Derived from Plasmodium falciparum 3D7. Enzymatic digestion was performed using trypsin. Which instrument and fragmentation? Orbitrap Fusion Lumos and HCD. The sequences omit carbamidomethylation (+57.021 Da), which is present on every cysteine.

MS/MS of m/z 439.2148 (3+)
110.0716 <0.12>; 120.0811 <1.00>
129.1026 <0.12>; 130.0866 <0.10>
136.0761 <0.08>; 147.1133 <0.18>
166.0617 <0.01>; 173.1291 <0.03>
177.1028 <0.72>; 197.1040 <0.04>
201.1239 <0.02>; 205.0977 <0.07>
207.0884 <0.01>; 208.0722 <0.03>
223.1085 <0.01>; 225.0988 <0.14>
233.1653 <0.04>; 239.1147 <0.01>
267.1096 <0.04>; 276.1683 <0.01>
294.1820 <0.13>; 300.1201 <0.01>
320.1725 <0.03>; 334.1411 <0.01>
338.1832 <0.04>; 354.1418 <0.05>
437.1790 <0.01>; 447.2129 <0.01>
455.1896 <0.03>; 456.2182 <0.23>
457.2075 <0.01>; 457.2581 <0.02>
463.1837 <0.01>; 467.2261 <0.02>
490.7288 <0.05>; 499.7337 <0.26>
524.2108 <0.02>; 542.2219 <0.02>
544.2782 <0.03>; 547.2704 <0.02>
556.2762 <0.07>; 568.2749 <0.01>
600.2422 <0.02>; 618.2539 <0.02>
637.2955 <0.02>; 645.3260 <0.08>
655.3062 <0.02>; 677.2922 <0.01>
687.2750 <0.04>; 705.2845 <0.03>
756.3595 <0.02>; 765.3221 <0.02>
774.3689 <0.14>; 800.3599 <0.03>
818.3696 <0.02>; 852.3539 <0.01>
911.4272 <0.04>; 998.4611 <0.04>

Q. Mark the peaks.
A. 147.1133 (y1+ +K) | 294.1820 (y2+ +F) | 544.2782 (y4+ +SY) | 645.3260 (y5+ +T) | 774.3689 (y6+ +E) | 911.4272 (y7+ +H) | 456.2182 (y7++) | 998.4611 (y8+ +S) | 499.7337 (y8++) | 556.2762 (y9++ +I) | 205.0977 (b2+ +GF) | 129.1026 (y1-H2O+) | 130.0866 (y1-NH3+) | 756.3595 (y6-H2O+) | 447.2129 (y7-H2O++) | 490.7288 (y8-H2O++) | 547.2704 (y9-H2O++) | 177.1028 (a2+) | 173.1291 (int. IS-CO) | 197.1040 (int. SH-CO) | 201.1239 (int. IS) | 207.0884 (int. SH-H2O) | 225.0988 (int. SH) | 239.1147 (int. HE-CO) | 267.1096 (int. HE) | 320.1725 (int. ISH-H2O) | 338.1832 (int. ISH) | 354.1418 (int. SHE) | 455.1896 (int. SHET) | 467.2261 (int. ISHE) | 110.0716 (Imm-H) | 120.0811 (Imm-F) | 136.0761 (Imm-Y)

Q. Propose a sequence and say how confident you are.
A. GFISHETSYFK
Conf.: confident, 99%

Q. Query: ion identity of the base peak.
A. m/z 120.0811 corresponds to Imm-F, i.e. the immonium ion of phenylalanine.

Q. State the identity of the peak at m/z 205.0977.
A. That's b2+ at m/z 205.0977, in other words the first 2 residues (GF), charge 1+.

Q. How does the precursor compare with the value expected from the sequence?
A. The calculated m/z comes out at 439.2154, for an error of -1.4 ppm.